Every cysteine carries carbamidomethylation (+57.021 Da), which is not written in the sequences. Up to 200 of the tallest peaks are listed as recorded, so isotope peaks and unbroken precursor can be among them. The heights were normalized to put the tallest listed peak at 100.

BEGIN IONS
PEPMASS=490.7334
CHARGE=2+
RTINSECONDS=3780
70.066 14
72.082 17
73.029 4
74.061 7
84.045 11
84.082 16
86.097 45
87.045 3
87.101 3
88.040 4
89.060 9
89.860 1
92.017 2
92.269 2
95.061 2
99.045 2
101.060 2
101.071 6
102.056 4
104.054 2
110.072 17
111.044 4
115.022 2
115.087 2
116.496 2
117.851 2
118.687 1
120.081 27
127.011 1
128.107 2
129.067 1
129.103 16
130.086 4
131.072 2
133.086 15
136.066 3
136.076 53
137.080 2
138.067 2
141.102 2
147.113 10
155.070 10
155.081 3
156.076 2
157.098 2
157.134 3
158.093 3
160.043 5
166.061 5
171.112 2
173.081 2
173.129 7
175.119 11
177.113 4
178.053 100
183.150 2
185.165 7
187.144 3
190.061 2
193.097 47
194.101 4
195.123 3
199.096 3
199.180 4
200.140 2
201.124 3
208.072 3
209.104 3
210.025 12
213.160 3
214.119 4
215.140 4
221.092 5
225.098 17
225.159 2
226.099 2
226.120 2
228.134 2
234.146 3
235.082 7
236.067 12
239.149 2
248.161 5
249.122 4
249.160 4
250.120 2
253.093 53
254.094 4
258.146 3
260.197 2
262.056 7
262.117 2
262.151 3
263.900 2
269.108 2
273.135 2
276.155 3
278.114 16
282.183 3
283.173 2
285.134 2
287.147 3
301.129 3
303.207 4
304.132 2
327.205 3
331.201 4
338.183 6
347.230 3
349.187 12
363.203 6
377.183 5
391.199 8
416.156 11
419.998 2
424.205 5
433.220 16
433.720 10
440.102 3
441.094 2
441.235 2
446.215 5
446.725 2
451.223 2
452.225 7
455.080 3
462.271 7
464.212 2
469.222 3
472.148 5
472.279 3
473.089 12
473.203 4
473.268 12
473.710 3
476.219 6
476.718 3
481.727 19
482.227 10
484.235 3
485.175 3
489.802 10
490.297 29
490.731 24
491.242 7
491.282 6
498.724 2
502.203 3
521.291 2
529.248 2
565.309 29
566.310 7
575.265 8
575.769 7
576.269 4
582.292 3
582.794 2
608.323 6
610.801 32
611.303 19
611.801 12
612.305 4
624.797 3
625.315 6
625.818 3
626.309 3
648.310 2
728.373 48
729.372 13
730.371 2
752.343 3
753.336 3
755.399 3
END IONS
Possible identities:
1. DHYLNYR, 0.99
Modifications: none; Chemical formula: C44H61N13O13; Precursor mass error: +1.1 ppm; Share of listed intensity explained: 33%; Bond coverage: 6 of 6; Neutral mass: 979.452 Da; Stretches of unproven order: none
Annotated peaks: imm(Y) 136.076, b2 253.093, y5 728.373, imm(L/I) 86.097, y4 565.309, precursor^2 490.731, precursor-H2O^2 481.727, imm(H) 110.072, a2 225.098, y6^2 433.220, y5+i 729.372, y1 175.119, b3 416.156, precursor-H2O^2+i 482.227, y6^2+i 433.720, internal-YLN 391.199, y3 452.225, b2-H2O 235.082, y4+i 566.310, y2 338.183, a1 88.040, b2+i 254.094, imm(L/I)+i 87.101, y1-NH3 158.093, imm(Y)+i 137.080, y5+2i 730.371, a2+i 226.099

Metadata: Sample: Saccharomyces cerevisiae. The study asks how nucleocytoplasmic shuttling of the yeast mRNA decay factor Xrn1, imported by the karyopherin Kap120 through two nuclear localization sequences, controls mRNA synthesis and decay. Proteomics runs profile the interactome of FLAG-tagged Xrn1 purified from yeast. The peptides come from proteins digested with trypsin. Peptides were fragmented with HCD and the spectra were recorded on Q Exactive.